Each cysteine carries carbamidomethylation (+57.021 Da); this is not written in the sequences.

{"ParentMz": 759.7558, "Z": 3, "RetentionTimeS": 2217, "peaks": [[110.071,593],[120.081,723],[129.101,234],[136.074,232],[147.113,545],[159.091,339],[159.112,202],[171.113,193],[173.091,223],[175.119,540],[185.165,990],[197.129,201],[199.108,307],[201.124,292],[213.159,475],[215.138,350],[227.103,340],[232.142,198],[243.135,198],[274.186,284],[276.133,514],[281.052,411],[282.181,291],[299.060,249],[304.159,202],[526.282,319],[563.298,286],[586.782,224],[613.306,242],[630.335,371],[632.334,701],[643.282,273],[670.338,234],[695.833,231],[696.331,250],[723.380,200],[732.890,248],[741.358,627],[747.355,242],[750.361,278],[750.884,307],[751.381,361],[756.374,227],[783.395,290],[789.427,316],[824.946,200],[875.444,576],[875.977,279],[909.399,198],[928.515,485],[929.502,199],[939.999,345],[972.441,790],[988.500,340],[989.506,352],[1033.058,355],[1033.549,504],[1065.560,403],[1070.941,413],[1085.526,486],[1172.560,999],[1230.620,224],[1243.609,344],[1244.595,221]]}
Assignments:
  147.113 y1 +K
  928.515 y8
  1065.560 y9 +H
  732.890 y13(2+)
  789.427 y14(2+) +L
  824.946 y15(2+) +A
  939.999 y17(2+) +ET
  1033.058 y19(2+) +SV
  213.159 b2 +VL
  129.101 y1-H2O
  282.181 b3-H2O
  185.165 a2
  110.071 immonium H
Top candidate: VLSVETALSIQAHPNKELAEK
How sure: 0.90
Also possible: none found
PTMs: none | Theoretical neutral mass: 2276.2376 Da | Mass error: +3.5 ppm | Explained intensity: 24% | Bonds covered: 8 of 20 | Neutral mass: 2276.246 Da | Stretches of unproven order: V1-L2, S3-V4, E5-T6, S9-A12, P14-E20

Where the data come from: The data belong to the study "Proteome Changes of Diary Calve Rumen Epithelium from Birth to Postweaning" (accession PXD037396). The sample is from Bos taurus. Experimental condition: strain: Holstein; material: rumen epithelium. The protein sample was treated with trypsin for digestion. Peptides were fragmented with HCD and the spectra were recorded on Q Exactive HF.